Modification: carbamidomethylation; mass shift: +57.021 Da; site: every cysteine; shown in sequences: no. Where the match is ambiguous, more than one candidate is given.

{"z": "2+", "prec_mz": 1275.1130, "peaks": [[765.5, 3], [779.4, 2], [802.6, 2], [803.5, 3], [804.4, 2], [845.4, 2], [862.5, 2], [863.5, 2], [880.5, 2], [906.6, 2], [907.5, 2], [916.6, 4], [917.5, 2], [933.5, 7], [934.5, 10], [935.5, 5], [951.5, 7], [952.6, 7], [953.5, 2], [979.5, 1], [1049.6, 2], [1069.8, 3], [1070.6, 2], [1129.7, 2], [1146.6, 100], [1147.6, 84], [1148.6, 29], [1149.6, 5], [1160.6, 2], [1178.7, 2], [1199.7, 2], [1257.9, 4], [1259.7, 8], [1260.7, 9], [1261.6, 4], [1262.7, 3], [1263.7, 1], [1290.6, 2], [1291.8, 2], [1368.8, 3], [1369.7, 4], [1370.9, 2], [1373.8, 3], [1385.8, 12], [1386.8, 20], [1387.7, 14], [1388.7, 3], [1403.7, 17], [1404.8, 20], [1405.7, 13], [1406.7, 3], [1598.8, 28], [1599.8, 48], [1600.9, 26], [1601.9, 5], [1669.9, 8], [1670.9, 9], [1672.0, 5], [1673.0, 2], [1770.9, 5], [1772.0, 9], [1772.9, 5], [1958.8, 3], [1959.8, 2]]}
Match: LSNMFWTAPELIPGCNTLDDVR
Estimated probability: 0.90
Alternatives: nothing close
Formula: C112H173N29O35S2; Monoisotopic mass: 2548.2090 Da; Bond coverage: 6 of 21; Protein: Guanylate cyclase (A0A8W8KCE0); Position in protein: 1288-1309; Species: Magallana gigas; Precursor neutral mass: 2548.211 Da; Order taken from the database: L1-W6, P9-L11, G14-R22
What each peak is: y10 = 1146.6; y10 iso1 = 1147.6; y14 = 1598.8; b12-NH3 = 1386.8; b12 = 1403.7; b12-NH3 iso1 = 1387.7; b12-H2O = 1385.8; b8-NH3 = 934.5; y15 iso1 = 1670.9; y11 = 1259.7; y15 = 1669.9; b8-H2O = 933.5; b8 = 951.5; b8-NH3 iso1 = 935.5; y16 = 1770.9; b6 = 779.4; b10-NH3 = 1160.6; b11 = 1290.6; b7 = 880.5; b7-NH3 = 863.5; y9 = 1049.6

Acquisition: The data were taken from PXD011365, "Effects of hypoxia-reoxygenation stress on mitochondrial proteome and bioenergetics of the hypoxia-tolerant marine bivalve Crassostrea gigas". Source species: Magallana gigas. Experimental condition: material: gill mitochondria; extract: phosphoprotein-enriched mitochondrial proteins. Proteins were proteolysed with trypsin. Low-resolution MS/MS; allow 0.5 m/z on fragment masses.